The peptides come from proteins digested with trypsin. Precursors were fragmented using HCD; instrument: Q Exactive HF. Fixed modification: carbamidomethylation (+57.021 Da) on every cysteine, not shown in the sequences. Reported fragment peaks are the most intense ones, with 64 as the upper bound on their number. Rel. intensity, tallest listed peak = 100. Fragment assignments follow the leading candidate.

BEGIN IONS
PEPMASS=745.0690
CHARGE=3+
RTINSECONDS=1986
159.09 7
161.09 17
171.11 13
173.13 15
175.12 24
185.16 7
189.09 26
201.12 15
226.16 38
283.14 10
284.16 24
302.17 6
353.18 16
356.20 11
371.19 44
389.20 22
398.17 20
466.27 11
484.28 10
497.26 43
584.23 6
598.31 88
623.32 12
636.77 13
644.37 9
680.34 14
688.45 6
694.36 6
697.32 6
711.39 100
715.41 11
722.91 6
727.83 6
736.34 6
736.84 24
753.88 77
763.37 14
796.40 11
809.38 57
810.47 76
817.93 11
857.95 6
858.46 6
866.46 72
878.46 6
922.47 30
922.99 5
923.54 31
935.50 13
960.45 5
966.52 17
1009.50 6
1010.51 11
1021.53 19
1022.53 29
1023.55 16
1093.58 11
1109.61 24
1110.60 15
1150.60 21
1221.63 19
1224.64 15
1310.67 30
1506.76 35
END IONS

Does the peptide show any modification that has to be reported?
No reportable modification.

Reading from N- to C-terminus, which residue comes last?
Arginine, R.

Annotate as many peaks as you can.
175.12 = y1 +R, 497.26 = y4 +GQH, 598.31 = y5 +T, 711.39 = y6 +I, 356.20 = y6^2, 923.54 = y8 +IV, 1109.61 = y10 +GE, 1224.64 = y11 +D, 1506.76 = y14 +PGQ, 753.88 = y14^2, 817.93 = y15^2 +K, 866.46 = y16^2 +P, 922.99 = y17^2 +I, 966.52 = y18^2 +S, 189.09 = b2 +TS, 302.17 = b3 +I, 389.20 = b4 +S, 1310.67 = b13, 694.36 = y6-NH3, 857.95 = y16-NH3^2, 284.16 = b3-H2O, 371.19 = b4-H2O, 484.28 = b5-H2O, 1021.53 = b20-NH3^2, 161.09 = a2, 173.13 = int. SI-CO, 201.12 = int. SI, 226.16 = int. PK, 283.14 = int. PGQ, 398.17 = int. PGQD, 584.23 = int. PGQDGE, 623.32 = int. PKPGQD

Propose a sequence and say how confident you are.
TSISIPKPGQDGEIVITGQHR (99%)

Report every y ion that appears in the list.
y1, y4, y5, y6, y8, y10, y11, y14, y15, y16, y17 and y18.

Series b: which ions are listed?
b2, b3, b4 and b13.

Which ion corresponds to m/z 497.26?
m/z 497.26: y4, the last 4 residues (GQHR), charge 1+.

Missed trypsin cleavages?
No site was missed.